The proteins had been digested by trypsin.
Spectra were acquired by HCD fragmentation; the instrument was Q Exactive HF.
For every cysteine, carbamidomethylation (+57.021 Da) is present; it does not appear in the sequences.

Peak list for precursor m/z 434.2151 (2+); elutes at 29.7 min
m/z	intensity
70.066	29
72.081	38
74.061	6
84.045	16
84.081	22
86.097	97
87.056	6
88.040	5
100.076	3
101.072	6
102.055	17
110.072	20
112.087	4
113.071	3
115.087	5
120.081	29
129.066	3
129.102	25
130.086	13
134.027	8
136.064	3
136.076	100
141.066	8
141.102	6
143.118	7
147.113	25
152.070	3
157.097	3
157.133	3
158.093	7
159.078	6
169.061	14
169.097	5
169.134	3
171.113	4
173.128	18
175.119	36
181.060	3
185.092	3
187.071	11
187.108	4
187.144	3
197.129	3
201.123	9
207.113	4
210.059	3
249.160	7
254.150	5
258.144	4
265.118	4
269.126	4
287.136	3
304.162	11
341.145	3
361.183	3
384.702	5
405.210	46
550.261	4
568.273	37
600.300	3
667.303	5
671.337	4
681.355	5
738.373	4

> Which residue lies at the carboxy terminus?
Arginine, i.e. R.

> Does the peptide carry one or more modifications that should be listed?
None.

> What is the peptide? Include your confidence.
1) EGLYTER - 99%

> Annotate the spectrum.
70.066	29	?
72.081	38	?
74.061	6	imm(T)
84.045	16	imm(E-H2O)
84.081	22	?
86.097	97	imm(L/I)
87.056	6	?
88.040	5	?
100.076	3	?
101.072	6	?
102.055	17	a1
110.072	20	?
112.087	4	imm(R-NH3)
113.071	3	?
115.087	5	?
120.081	29	?
129.066	3	?
129.102	25	?
130.086	13	?
134.027	8	?
136.064	3	?
136.076	100	imm(Y)
141.066	8	?
141.102	6	?
143.118	7	int(GL-CO)
147.113	25	?
152.070	3	?
157.097	3	?
157.133	3	?
158.093	7	y1-NH3
159.078	6	a2
169.061	14	b2-H2O
169.097	5	?
169.134	3	?
171.113	4	int(GL)
173.128	18	?
175.119	36	y1
181.060	3	?
185.092	3	?
187.071	11	b2
187.108	4	?
187.144	3	?
197.129	3	?
201.123	9	?
207.113	4	?
210.059	3	?
249.160	7	?
254.150	5	?
258.144	4	?
265.118	4	int(YT)
269.126	4	?
287.136	3	y2-NH3
304.162	11	y2
341.145	3	?
361.183	3	y6-NH3 2+
384.702	5	?
405.210	46	y3
550.261	4	y4-H2O
568.273	37	y4
600.300	3	?
667.303	5	?
671.337	4	?
681.355	5	y5
738.373	4	y6

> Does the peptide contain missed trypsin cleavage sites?
No missed cleavages.

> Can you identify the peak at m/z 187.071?
m/z 187.071 is labelled b2, which refers to the first 2 residues (EG), charge 1+.

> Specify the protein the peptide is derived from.
MOSC domain-containing protein (CELE_F53E10.1, P91321, Caenorhabditis elegans), residues 175 to 181 (shared; other genes: 1).